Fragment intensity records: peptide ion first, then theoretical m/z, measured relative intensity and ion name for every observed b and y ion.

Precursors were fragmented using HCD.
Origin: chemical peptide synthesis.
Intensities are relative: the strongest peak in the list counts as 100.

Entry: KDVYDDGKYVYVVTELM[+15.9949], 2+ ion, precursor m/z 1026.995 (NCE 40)
m/z=166.053; height=100; ann=y1
m/z=244.129; height=19; ann=b2
m/z=279.137; height=57; ann=y2
m/z=343.198; height=17; ann=b3
m/z=506.261; height=12; ann=b4
m/z=542.751; height=3; ann=b9(2+)
m/z=592.285; height=6; ann=b10(2+)
m/z=621.288; height=15; ann=b5
m/z=673.817; height=3; ann=b11(2+)
m/z=723.351; height=2; ann=b12(2+)
m/z=736.315; height=13; ann=b6
m/z=793.336; height=6; ann=b7
m/z=921.431; height=12; ann=b8
m/z=1084.495; height=6; ann=b9
m/z=1183.563; height=6; ann=b10

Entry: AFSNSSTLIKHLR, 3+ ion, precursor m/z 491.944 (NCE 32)
m/z=175.119; height=9; ann=y1
m/z=213.135; height=1; ann=y3(2+)
m/z=219.113; height=19; ann=b2
m/z=277.182; height=1; ann=y4(2+)
m/z=288.203; height=7; ann=y2
m/z=306.145; height=2; ann=b3
m/z=333.724; height=2; ann=y5(2+)
m/z=390.266; height=2; ann=y6(2+)
m/z=425.262; height=23; ann=y3
m/z=440.790; height=5; ann=y7(2+)
m/z=484.306; height=9; ann=y8(2+)
m/z=525.285; height=1; ann=b10(2+)
m/z=527.822; height=23; ann=y9(2+)
m/z=553.357; height=27; ann=y4
m/z=584.844; height=19; ann=y10(2+)
m/z=628.359; height=100; ann=y11(2+)
m/z=666.441; height=21; ann=y5
m/z=701.894; height=8; ann=y12(2+)
m/z=779.525; height=12; ann=y6
m/z=880.573; height=12; ann=y7
m/z=967.605; height=9; ann=y8
m/z=1049.563; height=1; ann=b10
m/z=1054.637; height=8; ann=y9
m/z=1168.680; height=1; ann=y10

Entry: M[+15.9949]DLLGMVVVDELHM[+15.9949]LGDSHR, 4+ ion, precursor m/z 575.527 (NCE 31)
m/z=175.119; height=37; ann=y1
m/z=263.070; height=15; ann=b2
m/z=376.154; height=23; ann=b3
m/z=399.210; height=29; ann=y3
m/z=484.722; height=20; ann=y8(2+)
m/z=541.264; height=7; ann=y9(2+)
m/z=546.259; height=28; ann=b5
m/z=571.258; height=21; ann=y5
m/z=605.785; height=15; ann=y10(2+)
m/z=663.299; height=85; ann=y11(2+)
m/z=677.300; height=31; ann=b6
m/z=684.342; height=36; ann=y6
m/z=712.833; height=100; ann=y12(2+)
m/z=762.367; height=69; ann=y13(2+)
m/z=776.368; height=31; ann=b7
m/z=811.901; height=6; ann=y14(2+)
m/z=831.378; height=14; ann=y7
m/z=968.437; height=6; ann=y8

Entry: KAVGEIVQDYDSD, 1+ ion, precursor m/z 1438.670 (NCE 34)
m/z=200.139; height=6; ann=b2
m/z=221.077; height=5; ann=y2
m/z=299.208; height=32; ann=b3
m/z=336.104; height=3; ann=y3
m/z=356.229; height=11; ann=b4
m/z=485.272; height=67; ann=b5
m/z=499.167; height=4; ann=y4
m/z=598.356; height=100; ann=b6
m/z=614.194; height=3; ann=y5
m/z=697.424; height=63; ann=b7
m/z=742.253; height=8; ann=y6
m/z=825.483; height=20; ann=b8
m/z=940.510; height=28; ann=b9
m/z=1103.573; height=5; ann=b10
m/z=1218.600; height=4; ann=b11

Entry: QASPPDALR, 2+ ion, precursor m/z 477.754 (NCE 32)
m/z=175.119; height=36; ann=y1
m/z=200.103; height=20; ann=b2
m/z=286.164; height=11; ann=y5(2+)
m/z=287.135; height=8; ann=b3
m/z=288.203; height=5; ann=y2
m/z=334.690; height=83; ann=y6(2+)
m/z=359.240; height=36; ann=y3
m/z=474.267; height=17; ann=y4
m/z=571.320; height=100; ann=y5
m/z=668.373; height=96; ann=y6
m/z=755.405; height=89; ann=y7
m/z=826.442; height=15; ann=y8

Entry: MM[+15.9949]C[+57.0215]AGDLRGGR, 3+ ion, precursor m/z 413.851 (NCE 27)
m/z=175.119; height=4; ann=y1
m/z=223.135; height=1; ann=y4(2+)
m/z=279.083; height=10; ann=b2
m/z=279.677; height=100; ann=y5(2+)
m/z=289.162; height=4; ann=y3
m/z=337.191; height=1; ann=y6(2+)
m/z=365.701; height=8; ann=y7(2+)
m/z=401.220; height=16; ann=y8(2+)
m/z=439.114; height=2; ann=b3
m/z=481.235; height=74; ann=y9(2+)
m/z=510.151; height=1; ann=b4
m/z=554.753; height=25; ann=y10(2+)
m/z=558.347; height=2; ann=y5
m/z=682.199; height=2; ann=b6
m/z=730.395; height=1; ann=y7

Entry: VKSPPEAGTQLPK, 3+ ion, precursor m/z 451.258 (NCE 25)
m/z=147.113; height=6; ann=y1
m/z=206.631; height=6; ann=b4(2+)
m/z=228.171; height=20; ann=b2
m/z=243.158; height=1; ann=y4(2+)
m/z=244.166; height=47; ann=y2
m/z=255.158; height=16; ann=b5(2+)
m/z=293.682; height=7; ann=y5(2+)
m/z=315.203; height=5; ann=b3
m/z=319.679; height=32; ann=b6(2+)
m/z=322.192; height=6; ann=y6(2+)
m/z=355.198; height=15; ann=b7(2+)
m/z=357.250; height=13; ann=y3
m/z=357.711; height=8; ann=y7(2+)
m/z=383.708; height=4; ann=b8(2+)
m/z=412.255; height=22; ann=b4
m/z=422.232; height=1; ann=y8(2+)
m/z=434.232; height=2; ann=b9(2+)
m/z=470.759; height=12; ann=y9(2+)
m/z=485.308; height=17; ann=y4
m/z=498.261; height=2; ann=b10(2+)
m/z=509.308; height=4; ann=b5
m/z=519.285; height=21; ann=y10(2+)
m/z=554.803; height=4; ann=b11(2+)
m/z=562.801; height=14; ann=y11(2+)
m/z=586.356; height=24; ann=y5
m/z=603.330; height=1; ann=b12(2+)
m/z=626.848; height=23; ann=y12(2+)
m/z=638.351; height=38; ann=b6
m/z=643.377; height=100; ann=y6
m/z=709.388; height=5; ann=b7
m/z=714.414; height=77; ann=y7
m/z=766.409; height=3; ann=b8
m/z=843.457; height=13; ann=y8
m/z=867.457; height=1; ann=b9
m/z=940.510; height=11; ann=y9
m/z=995.516; height=2; ann=b10
m/z=1037.563; height=1; ann=y10
m/z=1124.595; height=1; ann=y11

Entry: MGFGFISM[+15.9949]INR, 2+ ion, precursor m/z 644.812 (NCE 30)
m/z=175.119; height=12; ann=y1
m/z=189.069; height=26; ann=b2
m/z=289.162; height=12; ann=y2
m/z=336.138; height=14; ann=b3
m/z=375.202; height=4; ann=y6(2+)
m/z=393.159; height=12; ann=b4
m/z=402.246; height=7; ann=y3
m/z=448.737; height=3; ann=y7(2+)
m/z=540.228; height=10; ann=b5
m/z=549.281; height=12; ann=y4
m/z=550.781; height=5; ann=y9(2+)
m/z=579.292; height=1; ann=y10(2+)
m/z=636.313; height=100; ann=y5
m/z=653.312; height=3; ann=b6
m/z=749.397; height=62; ann=y6
m/z=896.466; height=27; ann=y7
m/z=953.487; height=60; ann=y8
m/z=1100.556; height=9; ann=y9
m/z=1157.577; height=16; ann=y10

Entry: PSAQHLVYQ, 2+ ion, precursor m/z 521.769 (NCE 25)
m/z=147.076; height=17; ann=y1
m/z=185.092; height=6; ann=b2
m/z=256.129; height=2; ann=b3
m/z=261.127; height=4; ann=b5(2+)
m/z=310.140; height=46; ann=y2
m/z=317.669; height=33; ann=b6(2+)
m/z=367.203; height=69; ann=b7(2+)
m/z=384.188; height=8; ann=b4
m/z=409.208; height=6; ann=y3
m/z=448.735; height=78; ann=b8(2+)
m/z=521.247; height=24; ann=b5
m/z=634.331; height=43; ann=b6
m/z=659.351; height=5; ann=y5
m/z=733.399; height=100; ann=b7
m/z=787.410; height=1; ann=y6
m/z=858.447; height=5; ann=y7
m/z=896.462; height=37; ann=b8
m/z=945.479; height=8; ann=y8